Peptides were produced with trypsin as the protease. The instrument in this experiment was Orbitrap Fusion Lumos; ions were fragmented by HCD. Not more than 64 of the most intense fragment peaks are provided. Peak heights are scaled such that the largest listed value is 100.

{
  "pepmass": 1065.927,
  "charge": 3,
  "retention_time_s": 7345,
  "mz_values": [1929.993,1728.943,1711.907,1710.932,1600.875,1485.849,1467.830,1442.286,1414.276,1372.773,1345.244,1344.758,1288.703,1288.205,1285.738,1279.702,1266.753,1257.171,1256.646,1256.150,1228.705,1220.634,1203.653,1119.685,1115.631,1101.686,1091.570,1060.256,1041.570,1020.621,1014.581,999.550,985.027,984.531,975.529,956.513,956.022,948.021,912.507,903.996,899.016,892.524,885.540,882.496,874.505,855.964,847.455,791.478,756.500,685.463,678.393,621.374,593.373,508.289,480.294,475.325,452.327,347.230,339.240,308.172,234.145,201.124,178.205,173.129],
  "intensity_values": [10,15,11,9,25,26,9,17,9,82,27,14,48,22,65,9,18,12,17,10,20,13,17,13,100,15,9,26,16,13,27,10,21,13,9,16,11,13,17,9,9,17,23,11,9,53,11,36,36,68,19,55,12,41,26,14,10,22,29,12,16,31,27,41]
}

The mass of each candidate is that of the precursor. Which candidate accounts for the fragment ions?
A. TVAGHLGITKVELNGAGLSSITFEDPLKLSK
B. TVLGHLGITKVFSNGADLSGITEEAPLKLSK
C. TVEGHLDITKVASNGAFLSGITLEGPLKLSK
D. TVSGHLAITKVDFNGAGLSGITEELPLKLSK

B. Match counts for b and y ions: 6 for A, 34 for B, 7 for C and 6 for D.

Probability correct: 99%
Interpreted peaks: y10 (1115.631); y13 (1372.773); y6 (685.463); y12 (1285.738); b6 (621.374); b17^2 (855.964); y25^2 M+1 (1288.703); b5 (508.289); a2 (173.129); b8 (791.478); y7 (756.500); b2 (201.124); int PLK (339.240); y9 (1014.581); parent-NH3^3 (1060.256); y14 (1485.849); a5 (480.294); y15 (1600.875); y8 (885.540); y3 (347.230); y25^2 (1288.205); b20^2 M+1 (985.027); y11 (1228.705); b7 (678.393); b12 (1266.753); b18^2 (912.507); b25^2 M+1 (1256.646); b9 (892.524); y2 (234.145); y19-H2O^2 (956.513); b11-H2O (1101.686); y17 (1728.943); y4 (475.325); y26^2 (1344.758); b10 (1020.621); b11 (1119.685); b20^2 (984.531); b24^2 (1220.634); int LGH (308.172); y17-NH3 (1711.907); b19^2 (956.022); b17-NH3^2 (847.455); int PLKL (452.327); b25^2 (1256.150); y19 (1929.993); y25-NH3^2 (1279.702); b17 (1710.932); b14 (1467.830); b9-H2O (874.505); b18-NH3^2 (903.996); b20-H2O^2 (975.529)